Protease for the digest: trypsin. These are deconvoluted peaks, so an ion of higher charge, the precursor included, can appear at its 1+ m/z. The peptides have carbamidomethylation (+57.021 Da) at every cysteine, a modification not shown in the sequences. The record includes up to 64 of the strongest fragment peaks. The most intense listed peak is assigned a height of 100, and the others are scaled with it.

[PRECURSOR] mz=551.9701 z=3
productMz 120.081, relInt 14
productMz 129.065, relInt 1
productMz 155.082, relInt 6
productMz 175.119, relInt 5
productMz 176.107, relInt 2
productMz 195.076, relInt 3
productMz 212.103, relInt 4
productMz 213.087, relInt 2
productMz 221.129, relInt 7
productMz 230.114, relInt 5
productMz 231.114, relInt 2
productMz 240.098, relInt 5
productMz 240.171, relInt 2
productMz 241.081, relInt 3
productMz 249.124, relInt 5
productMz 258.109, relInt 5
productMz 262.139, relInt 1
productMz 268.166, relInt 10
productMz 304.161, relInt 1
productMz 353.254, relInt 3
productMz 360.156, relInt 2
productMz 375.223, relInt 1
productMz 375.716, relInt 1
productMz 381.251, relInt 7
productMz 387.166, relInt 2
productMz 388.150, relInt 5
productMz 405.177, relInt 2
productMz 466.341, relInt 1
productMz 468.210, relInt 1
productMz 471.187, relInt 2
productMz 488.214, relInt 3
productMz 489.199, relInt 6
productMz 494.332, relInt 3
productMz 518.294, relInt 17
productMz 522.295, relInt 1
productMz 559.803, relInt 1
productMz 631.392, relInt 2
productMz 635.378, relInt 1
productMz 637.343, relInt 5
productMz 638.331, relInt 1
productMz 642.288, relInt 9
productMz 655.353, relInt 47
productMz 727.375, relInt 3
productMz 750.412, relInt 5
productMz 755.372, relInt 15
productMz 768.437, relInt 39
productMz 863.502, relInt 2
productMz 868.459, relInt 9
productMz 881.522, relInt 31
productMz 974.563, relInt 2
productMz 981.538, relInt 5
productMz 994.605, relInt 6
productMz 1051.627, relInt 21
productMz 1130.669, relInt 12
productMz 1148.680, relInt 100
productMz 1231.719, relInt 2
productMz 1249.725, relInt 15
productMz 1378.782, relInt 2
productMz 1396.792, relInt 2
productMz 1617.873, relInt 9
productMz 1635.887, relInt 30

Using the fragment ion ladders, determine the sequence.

Precursor: m/z 551.9701; charge: 3+; neutral mass: 1652.888 Da.

y ladder (C-terminus first), start = water + proton (19.018):
y1 175.119: +156.101 = R
y2 304.161: +129.042 = E
y4 518.294: +214.133 = a gap that could be L/I + T
y5 655.353: +137.059 = H
y6 768.437: +113.084 = L/I
y7 881.522: +113.085 = L/I
y8 994.605: +113.083 = L/I
y9 1051.627: +57.022 = G
y10 1148.680: +97.053 = P
y11 1249.725: +101.045 = T
y12 1396.792: +147.067 = F
MH+ - last y ion: 257.10 = a gap that could be A + W, or E + Q

b ladder, read from the N-terminal end, beginning with a proton (1.007):
b2 258.109: +257.102 = a gap that could be A + W, or C(+57.02) + P, or E + Q
b3 405.177: +147.068 = F

What the steps support is <257.102>FTPGLLLH<214.133>ER; they leave the rest open. Each L may be isoleucine.

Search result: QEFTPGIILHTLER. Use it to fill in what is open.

257.102: QE, 257.101 by calculation
214.133: TL, 214.132 by calculation
Peptide mass: 1652.889 Da (calculated).

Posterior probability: 99%
Marked peaks: y1 (175.119); y2 (304.161); y4 (518.294); y5 (655.353); y6 (768.437); y7 (881.522); y8 (994.605); y9 (1051.627); y10 (1148.680); y11 (1249.725); y12 (1396.792); b2 (258.109); b3 (405.177); y5-H2O (637.343); y5-NH3 (638.331); y6-H2O^2+ (375.716); y10-H2O (1130.669); y11-H2O (1231.719); y12-H2O (1378.782); b2-H2O (240.098); b2-NH3 (241.081); b3-H2O (387.166); b3-NH3 (388.150); b4-H2O (488.214); b4-NH3 (489.199); b6-H2O (642.288); b7-H2O (755.372); b8-H2O (868.459); b9-H2O (981.538); b10-H2O^2+ (559.803); a2 (230.114); internal PG (155.082); internal FT-CO (221.129); internal FT-H2O (231.114); internal FT (249.124); internal PGI (268.166); internal PGII (381.251); internal PGIIL (494.332); internal PGIILH (631.392); F immonium (120.081)